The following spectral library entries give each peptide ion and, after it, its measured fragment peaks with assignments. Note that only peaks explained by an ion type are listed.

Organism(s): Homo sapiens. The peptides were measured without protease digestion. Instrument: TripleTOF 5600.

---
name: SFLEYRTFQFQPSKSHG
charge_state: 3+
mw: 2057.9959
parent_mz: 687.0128
moz: [110.071, 120.081, 136.076, 207.111, 213.097, 225.098, 235.107, 243.132, 300.129, 313.187, 348.193, 428.219, 515.254, 594.291, 612.314, 723.350, 856.421, 856.915, 897.466, 1016.522, 1044.532, 1172.575, 1582.788, 1824.895, 2058.983]
height: [0.14, 0.34, 0.10, 1.00, 0.24, 0.14, 0.34, 0.10, 0.21, 0.07, 0.08, 0.08, 0.05, 0.05, 0.54, 0.12, 0.06, 0.08, 0.05, 0.08, 0.09, 0.06, 0.08, 0.05, 0.12]
label: ["imm(H)", "imm(F)", "imm(Y)", "a(2)", "y(2)", "internal SH", "b(2)", "internal LE", "y(3)", "internal PSK", "b(3)", "y(4)", "y(5)", "y(6)-H2O", "y(6)", "y(7)-NH3", "y(14)^2", "y(14)^2 iso1", "b(7)", "a(8)", "b(8)", "b(9)", "y(13)", "y(15)", "p"]
Match confidence: secure